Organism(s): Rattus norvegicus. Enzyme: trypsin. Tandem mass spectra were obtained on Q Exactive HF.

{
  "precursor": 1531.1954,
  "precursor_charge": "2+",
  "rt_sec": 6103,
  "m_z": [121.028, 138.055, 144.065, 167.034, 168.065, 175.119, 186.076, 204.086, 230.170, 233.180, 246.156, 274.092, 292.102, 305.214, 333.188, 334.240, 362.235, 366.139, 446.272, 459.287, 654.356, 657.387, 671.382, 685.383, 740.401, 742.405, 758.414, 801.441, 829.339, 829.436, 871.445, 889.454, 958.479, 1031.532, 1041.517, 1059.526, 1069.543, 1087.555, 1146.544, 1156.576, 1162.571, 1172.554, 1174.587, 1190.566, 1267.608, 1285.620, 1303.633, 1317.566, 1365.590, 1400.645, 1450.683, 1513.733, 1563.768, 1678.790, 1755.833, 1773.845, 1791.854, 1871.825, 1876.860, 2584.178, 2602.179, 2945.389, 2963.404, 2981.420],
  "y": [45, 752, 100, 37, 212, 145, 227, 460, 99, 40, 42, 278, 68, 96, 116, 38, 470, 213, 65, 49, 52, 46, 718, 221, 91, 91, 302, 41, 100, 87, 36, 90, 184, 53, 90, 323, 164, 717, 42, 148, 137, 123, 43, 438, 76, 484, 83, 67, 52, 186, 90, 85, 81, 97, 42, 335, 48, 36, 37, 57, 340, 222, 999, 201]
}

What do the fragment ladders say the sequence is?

The precursor m/z of 1531.1954 at charge 2+ translates to a neutral mass of 3060.376 Da.

y ions, from the C-terminus, starting at water plus a proton (19.018):
y1 175.119: +156.101 = R
y2 246.156: +71.037 = A
y3 333.188: +87.032 = S
y4 446.272: +113.084 = L/I
y6 671.382: +225.110 = a mass that would fit P + Q
y7 758.414: +87.032 = S
y8 889.454: +131.040 = M
y10 1087.555: +198.101 = a mass that would fit P + T
y ion 1871.825: +784.270 = a gap that this step does not resolve
Delta mass, final y ion to intact peptide (MH+): 1189.56 = a gap that this step does not resolve

b ions read from the N-terminal end; the starting point is a proton (1.007):
b1 362.235: +361.228 = G with the terminal +304.21
b2 459.287: +97.052 = P
b4 685.383: +226.096 = a mass that would fit E + P
b5 742.405: +57.022 = G
b6 829.436: +87.031 = S
b7 958.479: +129.043 = E
b8 1059.526: +101.047 = T
b9 1190.566: +131.040 = M
b11 1450.683: +260.117 = a mass that would fit L/I + M(+15.99), or P + Y
b12 1563.768: +113.085 = L/I
b13 1678.790: +115.022 = D

Given the precursor mass, the b ion at 1678.790 and the y ion at 1087.555 break bonds that are 296.05 apart: a gap that this step does not resolve

Together the steps give (+304.21)-GP[226.096]GSETM[260.117]LD[296.05][198.101]MS[225.110]LSAR, with each open stretch written as its mass. Mass does not tell L from I, so L stands for either.

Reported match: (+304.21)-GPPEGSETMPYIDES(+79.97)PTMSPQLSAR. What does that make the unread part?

226.096: PE, 226.095 by calculation
260.117: PY, 260.116 by calculation
296.05: ES(+79.97), 296.041 by calculation
198.101: PT, 198.100 by calculation
225.110: PQ, 225.111 by calculation
Whole peptide: calculated 3060.378 Da, measured 3060.376.

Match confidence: 98%
What each peak is:
ion	m/z
y1	175.12
y2	246.16
tag ion	305.21
y3	333.19
a1	334.24
b1	362.24
y4	446.27
b2	459.29
y6-NH3	654.36
a4	657.39
y6	671.38
b4	685.38
y7-H2O	740.40
b5	742.41
y7	758.41
a6	801.44
b6	829.44
y8-H2O	871.45
y8	889.45
b7	958.48
a8	1031.53
b8-H2O	1041.52
b8	1059.53
y10-H2O	1069.54
y10	1087.56
y11-H3PO4	1156.58
a9	1162.57
b9-H2O	1172.55
b9	1190.57
y12-H3PO4	1285.62
y12-H2O	1365.59
y13-H3PO4	1400.65
b11	1450.68
y14-H3PO4	1513.73
b12	1563.77
b13	1678.79
y16-H3PO4	1773.85
y16	1871.83
b15-H3PO4	1876.86
y24-H3PO4	2602.18